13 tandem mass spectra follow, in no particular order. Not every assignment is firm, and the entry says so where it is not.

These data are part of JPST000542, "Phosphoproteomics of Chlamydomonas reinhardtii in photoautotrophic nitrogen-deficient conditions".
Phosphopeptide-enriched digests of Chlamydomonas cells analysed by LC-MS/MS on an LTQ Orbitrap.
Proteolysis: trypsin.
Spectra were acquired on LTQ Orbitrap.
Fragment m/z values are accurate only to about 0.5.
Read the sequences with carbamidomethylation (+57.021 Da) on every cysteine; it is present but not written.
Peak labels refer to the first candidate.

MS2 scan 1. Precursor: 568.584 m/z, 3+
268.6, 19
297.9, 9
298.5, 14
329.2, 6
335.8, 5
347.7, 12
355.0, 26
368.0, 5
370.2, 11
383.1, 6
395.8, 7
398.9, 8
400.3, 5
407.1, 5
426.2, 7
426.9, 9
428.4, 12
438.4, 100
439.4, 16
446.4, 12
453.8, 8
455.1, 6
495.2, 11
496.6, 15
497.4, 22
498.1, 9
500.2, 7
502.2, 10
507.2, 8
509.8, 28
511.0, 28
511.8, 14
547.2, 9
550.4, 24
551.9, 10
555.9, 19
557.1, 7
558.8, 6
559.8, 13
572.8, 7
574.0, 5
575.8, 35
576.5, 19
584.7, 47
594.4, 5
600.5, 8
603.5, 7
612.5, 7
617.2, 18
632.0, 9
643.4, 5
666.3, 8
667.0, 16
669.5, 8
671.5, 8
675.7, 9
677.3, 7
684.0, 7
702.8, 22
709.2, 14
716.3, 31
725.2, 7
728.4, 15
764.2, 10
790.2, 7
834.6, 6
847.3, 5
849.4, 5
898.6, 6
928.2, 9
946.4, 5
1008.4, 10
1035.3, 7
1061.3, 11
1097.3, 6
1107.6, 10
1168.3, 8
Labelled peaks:
* 268.6 = y4++
* 355.0 = y6++ or b4
* 426.2 = b5
* 438.4 = y4-H3PO4
* 439.4 = y4-H3PO4 iso1
* 446.4 = b10-H2O++
* 500.2 = b12-H3PO4++
* 575.8 = b13-H2O++
* 584.7 = b13++
* 671.5 = b8
* 675.7 = y13++ or y14-H3PO4++
* 849.4 = y8-NH3
* 898.6 = b11-H3PO4
* 1097.3 = b12
* 1168.3 = b13
Interpretation: LAAVASSAS(ph)ASTAPS(ph)PR - 55%; alternatively LAAVASS(ph)ASASTAPS(ph)PR - 25%; alternatively LAAVAS(ph)SASASTAPS(ph)PR - 10%
The doubt is over which residue is modified.

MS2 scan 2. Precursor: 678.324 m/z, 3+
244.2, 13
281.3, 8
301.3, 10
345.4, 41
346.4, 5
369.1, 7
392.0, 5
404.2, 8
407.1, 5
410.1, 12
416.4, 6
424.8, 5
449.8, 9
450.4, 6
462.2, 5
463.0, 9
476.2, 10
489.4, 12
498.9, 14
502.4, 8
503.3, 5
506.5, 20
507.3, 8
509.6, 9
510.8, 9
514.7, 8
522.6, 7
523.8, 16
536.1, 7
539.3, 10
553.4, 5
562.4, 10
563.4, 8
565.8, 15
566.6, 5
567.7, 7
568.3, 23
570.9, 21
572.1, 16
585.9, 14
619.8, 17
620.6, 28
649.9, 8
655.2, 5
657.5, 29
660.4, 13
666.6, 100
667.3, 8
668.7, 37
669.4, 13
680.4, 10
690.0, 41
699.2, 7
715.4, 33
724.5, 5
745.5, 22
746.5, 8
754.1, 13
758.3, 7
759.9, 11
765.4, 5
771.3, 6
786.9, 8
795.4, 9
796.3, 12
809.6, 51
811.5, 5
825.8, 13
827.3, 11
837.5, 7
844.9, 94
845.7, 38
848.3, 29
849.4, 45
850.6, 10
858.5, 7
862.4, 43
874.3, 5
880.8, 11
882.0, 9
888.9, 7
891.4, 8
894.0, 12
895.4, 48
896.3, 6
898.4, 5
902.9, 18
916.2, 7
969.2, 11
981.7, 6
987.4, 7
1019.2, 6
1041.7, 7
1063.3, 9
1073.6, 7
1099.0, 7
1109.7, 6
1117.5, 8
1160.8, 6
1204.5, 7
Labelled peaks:
* 244.2 = y2
* 345.4 = y3
* 407.1 = b3
* 416.4 = y4
* 523.8 = b9++
* 539.3 = b5-H3PO4
* 657.5 = y7
* 699.2 = y15++
* 715.4 = b14-H2O++
* 724.5 = b14++
* 759.9 = b15++
* 796.3 = b17-H3PO4++
* 809.6 = b16++
* 811.5 = y9-H2O
* 844.9 = b17++
* 862.4 = b7
* 895.4 = b18++ or b19-H3PO4++
* 1117.5 = b10
* 1204.5 = b11
Interpretation: (pyro)-QKS(ph)TEPQPSASATAAVATPK - 55%; alternatively (pyro)-QKST(ph)EPQPSASATAAVATPK - 25%; alternatively (pyro)-QKSTEPQPS(ph)ASATAAVATPK - 10%
The doubt is over which residue is modified.

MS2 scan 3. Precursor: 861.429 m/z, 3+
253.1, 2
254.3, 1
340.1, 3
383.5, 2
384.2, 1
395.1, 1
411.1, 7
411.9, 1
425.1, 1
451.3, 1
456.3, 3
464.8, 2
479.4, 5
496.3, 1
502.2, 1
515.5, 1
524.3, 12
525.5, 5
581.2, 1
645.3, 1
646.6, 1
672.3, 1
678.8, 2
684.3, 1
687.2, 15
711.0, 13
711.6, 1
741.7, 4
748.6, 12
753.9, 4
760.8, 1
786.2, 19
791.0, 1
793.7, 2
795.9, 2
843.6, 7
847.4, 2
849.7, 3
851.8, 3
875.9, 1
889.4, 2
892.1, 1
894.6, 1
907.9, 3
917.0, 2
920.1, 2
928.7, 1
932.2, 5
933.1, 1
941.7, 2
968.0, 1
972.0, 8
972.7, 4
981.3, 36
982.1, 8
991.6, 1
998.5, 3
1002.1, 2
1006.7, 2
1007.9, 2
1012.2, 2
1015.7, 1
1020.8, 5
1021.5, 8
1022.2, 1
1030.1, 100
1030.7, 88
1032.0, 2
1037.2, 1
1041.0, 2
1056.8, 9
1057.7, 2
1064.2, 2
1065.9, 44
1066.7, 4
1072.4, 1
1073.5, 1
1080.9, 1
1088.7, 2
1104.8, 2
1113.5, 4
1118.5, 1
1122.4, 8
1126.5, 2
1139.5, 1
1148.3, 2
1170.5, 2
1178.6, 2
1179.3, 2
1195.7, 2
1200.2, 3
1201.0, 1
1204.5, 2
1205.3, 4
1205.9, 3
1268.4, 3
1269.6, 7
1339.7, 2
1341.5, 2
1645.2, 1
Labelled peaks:
* 340.1 = b3
* 456.3 = y4
* 524.3 = b5
* 687.2 = y20+++
* 711.0 = y21+++
* 748.6 = y22+++
* 786.2 = y23+++
* 907.9 = y18-H2O++
* 917.0 = y18++
* 981.3 = y19++
* 1030.1 = y20++
* 1056.8 = y21-H2O++ or y21-NH3++
* 1065.9 = y21++
* 1122.4 = y22++
* 1170.5 = y12-H3PO4
Interpretation: LLLLAPES(ph)PSAAAPAATAPHS(ph)PLAR - 60%; alternatively LLLLAPESPS(ph)AAAPAATAPHS(ph)PLAR - 35%
The doubt is over which residue is modified.

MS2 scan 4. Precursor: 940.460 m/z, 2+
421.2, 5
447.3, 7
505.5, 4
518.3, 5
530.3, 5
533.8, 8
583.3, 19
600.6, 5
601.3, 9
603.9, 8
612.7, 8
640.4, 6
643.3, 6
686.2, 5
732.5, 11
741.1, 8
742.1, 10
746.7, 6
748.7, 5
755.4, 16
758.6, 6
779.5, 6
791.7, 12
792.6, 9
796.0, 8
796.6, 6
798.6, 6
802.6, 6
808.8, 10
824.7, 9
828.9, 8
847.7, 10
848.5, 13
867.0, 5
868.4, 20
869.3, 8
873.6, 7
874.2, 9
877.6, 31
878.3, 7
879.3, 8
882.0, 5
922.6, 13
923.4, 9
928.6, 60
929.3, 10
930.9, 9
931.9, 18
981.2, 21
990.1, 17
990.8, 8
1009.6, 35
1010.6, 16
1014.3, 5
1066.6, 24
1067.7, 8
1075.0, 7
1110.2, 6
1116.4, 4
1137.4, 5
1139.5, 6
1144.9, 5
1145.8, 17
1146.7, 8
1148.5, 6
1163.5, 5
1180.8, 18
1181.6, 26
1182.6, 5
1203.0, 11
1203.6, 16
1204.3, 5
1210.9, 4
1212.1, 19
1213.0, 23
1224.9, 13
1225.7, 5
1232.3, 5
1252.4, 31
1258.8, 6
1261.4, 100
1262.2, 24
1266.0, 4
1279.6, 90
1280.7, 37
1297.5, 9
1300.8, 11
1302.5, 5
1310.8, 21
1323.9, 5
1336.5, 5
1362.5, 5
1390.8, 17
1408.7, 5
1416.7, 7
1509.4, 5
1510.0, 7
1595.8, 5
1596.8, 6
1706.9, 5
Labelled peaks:
* 447.3 = y5
* 518.3 = y6
* 583.3 = b6-H2O
* 601.3 = b6
* 640.4 = y13++
* 732.5 = y8
* 755.4 = y15++
* 928.6 = y10
* 1148.5 = b11
* 1181.6 = y13-H3PO4
* 1279.6 = y13
* 1280.7 = y13 iso1
* 1310.8 = y14-H3PO4
* 1362.5 = b13
* 1408.7 = y14
Interpretation: ASLVTEPSS(ph)PVTLASGGAR - 65%; alternatively ASLVTEPS(ph)SPVTLASGGAR - 25%
The doubt is over which residue is modified.

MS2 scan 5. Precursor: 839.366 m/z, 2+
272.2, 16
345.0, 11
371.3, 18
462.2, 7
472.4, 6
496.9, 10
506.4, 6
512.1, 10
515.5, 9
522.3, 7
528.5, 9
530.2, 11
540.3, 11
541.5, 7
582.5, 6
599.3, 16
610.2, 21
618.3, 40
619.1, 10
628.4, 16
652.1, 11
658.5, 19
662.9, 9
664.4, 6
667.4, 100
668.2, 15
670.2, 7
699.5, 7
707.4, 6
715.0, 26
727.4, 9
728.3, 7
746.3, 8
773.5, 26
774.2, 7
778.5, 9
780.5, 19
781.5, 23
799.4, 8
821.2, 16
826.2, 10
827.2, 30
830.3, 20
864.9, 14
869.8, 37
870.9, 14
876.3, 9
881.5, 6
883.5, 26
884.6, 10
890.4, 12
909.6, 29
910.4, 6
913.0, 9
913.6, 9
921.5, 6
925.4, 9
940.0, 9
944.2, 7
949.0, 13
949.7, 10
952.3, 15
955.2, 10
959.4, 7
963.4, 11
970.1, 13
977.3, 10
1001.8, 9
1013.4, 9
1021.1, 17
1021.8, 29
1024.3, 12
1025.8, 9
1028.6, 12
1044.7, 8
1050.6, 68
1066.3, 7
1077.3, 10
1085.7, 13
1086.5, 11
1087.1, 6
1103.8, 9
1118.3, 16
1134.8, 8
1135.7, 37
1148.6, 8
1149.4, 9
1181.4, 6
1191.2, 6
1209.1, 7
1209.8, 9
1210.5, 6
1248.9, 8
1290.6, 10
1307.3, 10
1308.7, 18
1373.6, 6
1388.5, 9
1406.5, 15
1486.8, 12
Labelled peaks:
* 272.2 = y2
* 345.0 = b2
* 371.3 = y3
* 530.2 = b5-H3PO4
* 610.2 = b5-H2O
* 618.3 = y13-H3PO4++
* 628.4 = y6 or b5
* 667.4 = y13++
* 699.5 = y7
* 830.3 = p-H2O++
* 881.5 = b8-H3PO4
* 883.5 = y9
* 884.6 = y9 iso1
* 952.3 = b9-H3PO4
* 1050.6 = y10
* 1308.7 = b13-H3PO4
* 1406.5 = b13
Interpretation: YT(ph)PSVS(ph)PSASAVVPR - 60%; alternatively YT(ph)PSVSPS(ph)ASAVVPR - 20%; alternatively YT(ph)PSVSPSAS(ph)AVVPR - 10%
The doubt is over which residue is modified.

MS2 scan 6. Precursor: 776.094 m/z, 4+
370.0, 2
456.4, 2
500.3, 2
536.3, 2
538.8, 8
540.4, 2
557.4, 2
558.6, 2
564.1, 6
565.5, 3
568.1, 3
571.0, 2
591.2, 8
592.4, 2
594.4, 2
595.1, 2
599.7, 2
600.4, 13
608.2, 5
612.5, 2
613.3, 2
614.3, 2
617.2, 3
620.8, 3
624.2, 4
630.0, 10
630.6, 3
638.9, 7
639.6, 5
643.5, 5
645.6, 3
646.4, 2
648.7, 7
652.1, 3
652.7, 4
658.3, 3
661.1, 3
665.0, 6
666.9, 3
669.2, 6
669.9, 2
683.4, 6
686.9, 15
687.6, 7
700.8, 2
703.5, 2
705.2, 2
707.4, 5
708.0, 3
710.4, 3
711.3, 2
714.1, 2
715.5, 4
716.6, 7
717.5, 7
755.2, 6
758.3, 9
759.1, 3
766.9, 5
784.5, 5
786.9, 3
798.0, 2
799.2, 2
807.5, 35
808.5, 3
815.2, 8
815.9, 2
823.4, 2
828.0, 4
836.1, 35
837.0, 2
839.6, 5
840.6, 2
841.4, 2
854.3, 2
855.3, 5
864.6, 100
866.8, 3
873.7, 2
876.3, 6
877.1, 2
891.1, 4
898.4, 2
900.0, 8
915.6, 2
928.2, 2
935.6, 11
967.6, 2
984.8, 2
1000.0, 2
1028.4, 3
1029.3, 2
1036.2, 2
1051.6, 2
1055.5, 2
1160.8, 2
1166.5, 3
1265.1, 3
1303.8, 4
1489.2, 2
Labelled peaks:
* 591.2 = y19-H3PO4+++
* 600.4 = y18+++
* 638.9 = b14-H3PO4++
* 686.9 = y12++
* 758.3 = y15-H3PO4++
* 786.9 = y16-H3PO4++
* 807.5 = y15++
* 836.1 = y16++
* 864.6 = y17++
* 900.0 = y18++
* 935.6 = y19++ or b9-H3PO4
* 967.6 = b21++
Interpretation: FT(ph)PTSPKPPAGAAAGGPSGFGAVHPYGSS(ph)DR - 25%; alternatively FT(ph)PTSPKPPAGAAAGGPSGFGAVHPYGS(ph)SDR - 25%; alternatively FTPTS(ph)PKPPAGAAAGGPSGFGAVHPYGSS(ph)DR - 20%; alternatively FTPTS(ph)PKPPAGAAAGGPSGFGAVHPYGS(ph)SDR - 20%
The doubt is over which residue is modified.

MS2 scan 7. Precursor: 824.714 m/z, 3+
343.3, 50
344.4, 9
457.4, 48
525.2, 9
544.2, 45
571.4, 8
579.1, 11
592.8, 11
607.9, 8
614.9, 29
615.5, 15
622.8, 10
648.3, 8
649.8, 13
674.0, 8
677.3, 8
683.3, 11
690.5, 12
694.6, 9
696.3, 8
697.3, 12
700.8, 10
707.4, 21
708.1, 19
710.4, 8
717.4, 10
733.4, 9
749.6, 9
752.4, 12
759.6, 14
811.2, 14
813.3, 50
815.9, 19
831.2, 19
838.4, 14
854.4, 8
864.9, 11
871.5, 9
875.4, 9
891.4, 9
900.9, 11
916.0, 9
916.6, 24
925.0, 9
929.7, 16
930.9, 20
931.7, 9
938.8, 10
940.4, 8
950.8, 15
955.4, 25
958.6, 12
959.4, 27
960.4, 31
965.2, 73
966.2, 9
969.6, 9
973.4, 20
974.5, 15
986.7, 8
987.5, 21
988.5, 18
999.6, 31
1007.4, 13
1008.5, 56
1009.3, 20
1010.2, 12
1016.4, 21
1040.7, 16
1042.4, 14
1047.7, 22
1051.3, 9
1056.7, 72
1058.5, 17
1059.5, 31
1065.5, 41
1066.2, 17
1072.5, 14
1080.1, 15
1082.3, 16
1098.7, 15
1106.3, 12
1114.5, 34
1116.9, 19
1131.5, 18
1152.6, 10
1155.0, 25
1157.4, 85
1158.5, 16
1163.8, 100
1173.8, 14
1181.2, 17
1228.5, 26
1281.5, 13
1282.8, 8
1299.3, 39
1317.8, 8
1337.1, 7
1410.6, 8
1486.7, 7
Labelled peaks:
* 343.3 = y3
* 457.4 = y4
* 544.2 = y5
* 614.9 = b12++
* 622.8 = y13++
* 694.6 = b15-H3PO4++
* 708.1 = y15++
* 813.3 = b8-H2O
* 815.9 = b18-H3PO4++
* 831.2 = b8
* 864.9 = b18++
* 916.0 = b20-H3PO4++
* 959.4 = b21-H3PO4++
* 960.4 = b10-H3PO4
* 965.2 = b20++
* 987.5 = y10
* 999.6 = b21-H2O++
* 1008.5 = b21++
* 1016.4 = b22-H3PO4++
* 1056.7 = b22-H2O++
* 1058.5 = b10
* 1059.5 = b11-H3PO4
* 1065.5 = b22++
* 1157.4 = b11
* 1158.5 = b11 iso1
* 1163.8 = b24++
* 1228.5 = b12
* 1299.3 = b13
Interpretation: YSLS(ph)GSGVNLVAAGEGGEEASNPVK - 40%; alternatively YSLSGS(ph)GVNLVAAGEGGEEASNPVK - 30%; alternatively YS(ph)LSGSGVNLVAAGEGGEEASNPVK - 25%
The doubt is over which residue is modified.

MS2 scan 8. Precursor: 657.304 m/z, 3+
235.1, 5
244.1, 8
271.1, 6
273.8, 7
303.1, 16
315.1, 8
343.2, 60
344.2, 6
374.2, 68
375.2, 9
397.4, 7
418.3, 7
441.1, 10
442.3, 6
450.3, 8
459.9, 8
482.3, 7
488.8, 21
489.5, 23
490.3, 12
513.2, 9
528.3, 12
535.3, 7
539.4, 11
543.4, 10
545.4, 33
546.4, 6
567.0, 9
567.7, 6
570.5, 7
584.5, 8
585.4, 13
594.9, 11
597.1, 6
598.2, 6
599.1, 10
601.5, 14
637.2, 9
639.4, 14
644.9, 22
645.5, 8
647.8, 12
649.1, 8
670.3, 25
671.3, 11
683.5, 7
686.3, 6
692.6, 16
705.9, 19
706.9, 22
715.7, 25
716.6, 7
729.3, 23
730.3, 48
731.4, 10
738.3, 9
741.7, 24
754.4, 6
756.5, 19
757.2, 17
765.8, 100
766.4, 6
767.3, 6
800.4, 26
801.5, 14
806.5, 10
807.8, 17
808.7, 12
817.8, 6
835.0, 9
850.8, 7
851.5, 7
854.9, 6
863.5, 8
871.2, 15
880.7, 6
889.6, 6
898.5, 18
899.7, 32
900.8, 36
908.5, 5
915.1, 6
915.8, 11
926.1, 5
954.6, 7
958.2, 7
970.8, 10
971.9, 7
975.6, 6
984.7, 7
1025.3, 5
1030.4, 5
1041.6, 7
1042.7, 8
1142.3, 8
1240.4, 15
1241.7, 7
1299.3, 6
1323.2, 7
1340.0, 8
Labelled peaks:
* 244.1 = b3-H3PO4
* 303.1 = y2
* 343.2 = b4-H3PO4 or b6++
* 374.2 = y3
* 375.2 = y3 iso1
* 441.1 = b4
* 528.3 = b10++
* 585.4 = b11++
* 670.3 = b13++
* 692.6 = b15-H3PO4++
* 705.9 = b14++
* 730.3 = y7
* 731.4 = y7 iso1
* 738.3 = b7-H2O
* 741.7 = b15++
* 756.5 = y15-H2O++ or b7
* 765.8 = y15++
* 871.2 = b8
* 898.5 = b18++
* 1240.4 = b12
* 1241.7 = b13-H3PO4
Interpretation: SS(ph)SVPFADALNAVAADAQR - 55%; alternatively S(ph)SSVPFADALNAVAADAQR - 25%; alternatively SSS(ph)VPFADALNAVAADAQR - 20%
The doubt is over which residue is modified.

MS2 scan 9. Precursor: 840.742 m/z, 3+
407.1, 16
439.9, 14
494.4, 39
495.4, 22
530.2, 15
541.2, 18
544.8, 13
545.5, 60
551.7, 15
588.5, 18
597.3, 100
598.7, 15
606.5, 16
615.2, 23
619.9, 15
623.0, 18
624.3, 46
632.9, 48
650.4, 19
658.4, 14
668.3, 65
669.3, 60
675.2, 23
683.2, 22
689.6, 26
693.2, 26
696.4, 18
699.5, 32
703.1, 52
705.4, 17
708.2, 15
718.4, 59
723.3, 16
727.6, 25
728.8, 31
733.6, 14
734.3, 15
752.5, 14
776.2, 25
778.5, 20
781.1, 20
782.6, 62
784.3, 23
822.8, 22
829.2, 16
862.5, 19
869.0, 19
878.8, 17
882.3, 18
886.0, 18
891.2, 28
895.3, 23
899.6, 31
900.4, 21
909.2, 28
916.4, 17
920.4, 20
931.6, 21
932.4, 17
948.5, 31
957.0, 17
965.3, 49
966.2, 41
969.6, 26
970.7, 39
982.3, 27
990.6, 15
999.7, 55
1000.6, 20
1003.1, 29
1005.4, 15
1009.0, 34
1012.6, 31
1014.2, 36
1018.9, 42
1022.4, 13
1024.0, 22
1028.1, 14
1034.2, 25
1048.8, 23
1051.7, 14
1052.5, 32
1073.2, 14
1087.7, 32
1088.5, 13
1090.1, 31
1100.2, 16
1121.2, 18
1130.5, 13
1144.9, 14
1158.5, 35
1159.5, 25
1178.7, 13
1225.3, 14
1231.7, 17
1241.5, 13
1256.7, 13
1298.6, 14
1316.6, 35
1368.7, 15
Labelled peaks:
* 407.1 = y3
* 494.4 = y4
* 597.3 = b11++
* 632.9 = b12++
* 668.3 = b13++
* 696.4 = b6
* 708.2 = y13++
* 931.6 = y8
* 965.3 = b19-H3PO4++
* 969.6 = b9 or y18++
* 1014.2 = b19++
* 1034.2 = y19++
* 1087.7 = y10-H3PO4
* 1225.3 = y22++
* 1256.7 = y11
Interpretation: AREPELSVSHSAASS(ph)PNLISPYK - 70%; alternatively AREPELSVSHSAAS(ph)SPNLISPYK - 30%
The doubt is over which residue is modified.

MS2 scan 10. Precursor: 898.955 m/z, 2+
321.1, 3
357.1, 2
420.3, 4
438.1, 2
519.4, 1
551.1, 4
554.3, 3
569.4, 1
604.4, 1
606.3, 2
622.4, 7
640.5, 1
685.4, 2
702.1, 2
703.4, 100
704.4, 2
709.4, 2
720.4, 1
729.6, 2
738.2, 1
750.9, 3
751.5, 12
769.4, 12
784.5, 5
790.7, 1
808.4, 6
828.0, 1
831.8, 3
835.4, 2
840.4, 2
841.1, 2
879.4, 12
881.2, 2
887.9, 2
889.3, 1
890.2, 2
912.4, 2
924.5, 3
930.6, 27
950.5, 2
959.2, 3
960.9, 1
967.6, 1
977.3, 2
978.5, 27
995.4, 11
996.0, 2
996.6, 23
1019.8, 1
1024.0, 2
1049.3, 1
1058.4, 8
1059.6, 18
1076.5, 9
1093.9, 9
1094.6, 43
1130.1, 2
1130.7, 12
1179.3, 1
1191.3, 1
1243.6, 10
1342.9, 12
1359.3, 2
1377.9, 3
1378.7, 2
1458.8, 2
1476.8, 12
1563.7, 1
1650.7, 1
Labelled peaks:
* 321.1 = y3
* 357.1 = b4-H3PO4
* 420.3 = y4
* 438.1 = b4-NH3
* 554.3 = b5
* 569.4 = b6-H3PO4
* 622.4 = y13++
* 640.5 = b7-H3PO4
* 685.4 = y7-H2O
* 703.4 = y7
* 704.4 = y7 iso1
* 769.4 = b8-H3PO4
* 784.5 = y8-H2O
* 924.5 = b9
* 930.6 = y10
* 978.5 = b10-NH3
* 995.4 = b10
* 996.6 = b11-H3PO4
* 1059.6 = y11
* 1076.5 = b11-H2O
* 1093.9 = b12-H3PO4
* 1094.6 = b11
* 1130.7 = y12
* 1243.6 = y13
* 1342.9 = y14
* 1377.9 = b14
* 1476.8 = b15
Interpretation: ST(ph)SVVLAEGAVPSVVSSK - 35%; alternatively S(ph)TSVVLAEGAVPSVVSSK - 35%; alternatively STS(ph)VVLAEGAVPSVVSSK - 30%
The doubt is over which residue is modified.

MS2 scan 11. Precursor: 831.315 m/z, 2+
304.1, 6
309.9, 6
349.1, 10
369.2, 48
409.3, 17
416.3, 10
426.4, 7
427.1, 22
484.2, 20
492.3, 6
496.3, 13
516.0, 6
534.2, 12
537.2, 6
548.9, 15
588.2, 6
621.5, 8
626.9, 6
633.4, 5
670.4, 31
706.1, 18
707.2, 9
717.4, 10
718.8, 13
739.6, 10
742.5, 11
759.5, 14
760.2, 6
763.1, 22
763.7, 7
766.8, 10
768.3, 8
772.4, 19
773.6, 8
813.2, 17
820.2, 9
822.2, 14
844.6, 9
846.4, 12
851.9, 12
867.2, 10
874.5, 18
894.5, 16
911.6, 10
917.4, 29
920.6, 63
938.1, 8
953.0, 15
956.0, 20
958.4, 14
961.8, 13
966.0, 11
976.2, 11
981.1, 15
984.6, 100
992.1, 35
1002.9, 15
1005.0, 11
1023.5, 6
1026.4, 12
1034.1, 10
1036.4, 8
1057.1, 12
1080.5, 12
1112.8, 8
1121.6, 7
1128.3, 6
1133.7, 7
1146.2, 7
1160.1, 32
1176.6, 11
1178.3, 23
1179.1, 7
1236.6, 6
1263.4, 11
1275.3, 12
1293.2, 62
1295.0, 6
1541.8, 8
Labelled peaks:
* 349.1 = b4-H3PO4
* 369.2 = y3
* 409.3 = y7++
* 484.2 = y4
* 534.2 = b5
* 670.4 = y6
* 760.2 = a7
* 822.2 = p-H2O++
* 874.5 = y8
* 894.5 = b9-H3PO4
* 992.1 = b9
* 1080.5 = b11-H3PO4
* 1128.3 = y10
* 1178.3 = b11
* 1275.3 = b12-H2O
* 1293.2 = b12
Interpretation: (pyro)-QPS(ph)ASS(ph)SGFSVDPPR - 45%; alternatively (pyro)-QPS(ph)ASSS(ph)GFSVDPPR - 25%; alternatively (pyro)-QPSAS(ph)S(ph)SGFSVDPPR - 10%; alternatively (pyro)-QPSAS(ph)SS(ph)GFSVDPPR - 10%
The doubt is over which residue is modified.

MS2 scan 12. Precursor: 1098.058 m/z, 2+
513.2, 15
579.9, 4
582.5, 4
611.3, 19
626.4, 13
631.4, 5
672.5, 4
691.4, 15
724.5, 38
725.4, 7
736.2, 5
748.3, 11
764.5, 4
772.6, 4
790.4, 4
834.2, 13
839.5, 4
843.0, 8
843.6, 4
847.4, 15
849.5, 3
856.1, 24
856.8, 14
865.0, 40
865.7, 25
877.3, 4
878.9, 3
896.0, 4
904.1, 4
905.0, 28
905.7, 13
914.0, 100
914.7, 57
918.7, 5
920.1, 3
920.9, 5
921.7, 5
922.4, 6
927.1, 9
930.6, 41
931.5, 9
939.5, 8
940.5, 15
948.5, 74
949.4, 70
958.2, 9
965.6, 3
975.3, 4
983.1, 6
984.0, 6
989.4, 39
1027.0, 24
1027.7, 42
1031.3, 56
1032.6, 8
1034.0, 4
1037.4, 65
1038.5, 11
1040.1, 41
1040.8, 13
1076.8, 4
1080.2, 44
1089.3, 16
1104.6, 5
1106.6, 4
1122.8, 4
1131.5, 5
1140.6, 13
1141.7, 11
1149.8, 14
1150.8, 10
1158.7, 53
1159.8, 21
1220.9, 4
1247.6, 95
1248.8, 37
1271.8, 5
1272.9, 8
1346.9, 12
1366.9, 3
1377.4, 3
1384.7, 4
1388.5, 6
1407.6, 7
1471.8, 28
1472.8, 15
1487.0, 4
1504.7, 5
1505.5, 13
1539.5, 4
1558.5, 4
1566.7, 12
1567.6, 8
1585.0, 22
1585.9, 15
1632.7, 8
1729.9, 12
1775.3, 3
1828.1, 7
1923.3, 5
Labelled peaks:
* 513.2 = y5-H3PO4
* 611.3 = y5
* 626.4 = y6-H3PO4
* 691.4 = b8
* 724.5 = y6
* 725.4 = y6 iso1
* 748.3 = b9
* 839.5 = y7
* 849.5 = b10
* 865.0 = y18-H3PO4++
* 865.7 = y17++
* 905.0 = y18-H2O++
* 914.0 = y18++
* 922.4 = y8-H2O
* 930.6 = b11-H2O
* 931.5 = b11-H2O iso1
* 939.5 = y9-H3PO4
* 940.5 = y8
* 948.5 = b11
* 1037.4 = y9
* 1038.5 = y9 iso1
* 1089.3 = p-H2O++
* 1140.6 = b13-H2O
* 1141.7 = b13-H2O iso1
* 1149.8 = y11-H3PO4
* 1150.8 = y11-H3PO4 iso1
* 1158.7 = b13
* 1159.8 = b13 iso1
* 1247.6 = y11
* 1346.9 = y12
* 1471.8 = b16
* 1472.8 = b16 iso1
* 1504.7 = y14
* 1585.0 = b17
* 1585.9 = b17 iso1
* 1632.7 = y16
* 1729.9 = y17
Interpretation: ISPAPPGAGTVPIPTDLPTS(ph)AR - 90%; alternatively ISPAPPGAGTVPIPTDLPT(ph)SAR - 10%
The doubt is over which residue is modified.

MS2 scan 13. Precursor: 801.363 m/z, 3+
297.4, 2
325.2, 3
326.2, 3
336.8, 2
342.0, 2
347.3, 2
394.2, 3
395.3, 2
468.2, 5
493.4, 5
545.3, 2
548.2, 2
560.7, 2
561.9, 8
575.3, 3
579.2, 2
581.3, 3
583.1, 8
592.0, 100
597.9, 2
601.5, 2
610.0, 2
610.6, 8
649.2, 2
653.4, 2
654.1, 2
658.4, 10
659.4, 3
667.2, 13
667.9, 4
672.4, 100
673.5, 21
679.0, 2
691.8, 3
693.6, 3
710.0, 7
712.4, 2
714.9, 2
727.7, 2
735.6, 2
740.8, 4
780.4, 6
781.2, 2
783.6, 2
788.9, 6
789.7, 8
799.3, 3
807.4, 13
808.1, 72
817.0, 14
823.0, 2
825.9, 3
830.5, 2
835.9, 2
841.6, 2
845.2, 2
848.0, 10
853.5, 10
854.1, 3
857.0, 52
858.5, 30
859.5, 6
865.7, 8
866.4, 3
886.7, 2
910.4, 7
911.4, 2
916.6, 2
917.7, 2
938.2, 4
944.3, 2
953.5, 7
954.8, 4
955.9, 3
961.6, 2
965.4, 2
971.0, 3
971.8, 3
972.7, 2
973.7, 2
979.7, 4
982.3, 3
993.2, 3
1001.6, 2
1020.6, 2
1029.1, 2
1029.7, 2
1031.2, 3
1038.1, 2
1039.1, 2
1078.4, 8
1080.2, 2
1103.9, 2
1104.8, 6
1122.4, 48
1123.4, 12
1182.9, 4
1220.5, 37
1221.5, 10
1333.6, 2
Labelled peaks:
* 325.2 = b2
* 561.9 = b10-H3PO4++
* 575.3 = y5
* 583.1 = y11-H2O++
* 592.0 = y11++
* 667.2 = b12-H3PO4++
* 672.4 = y6
* 673.5 = y6 iso1
* 788.9 = y14++
* 807.4 = b14-H2O++
* 853.5 = y15++
* 857.0 = b15-H2O++
* 858.5 = y8
* 859.5 = y8 iso1
* 971.8 = y9
* 972.7 = y9 iso1
* 979.7 = b18-H3PO4++
* 1122.4 = b10-H3PO4
* 1123.4 = b10-H3PO4 iso1
* 1220.5 = b10
* 1221.5 = b10 iso1
* 1333.6 = b12-H3PO4
Interpretation: (ac)-S(ph)DDGSIEHQEPNLSVPEVVTK - 90%; alternatively (ac)-SDDGS(ph)IEHQEPNLSVPEVVTK - 5%
The doubt is over which residue is modified.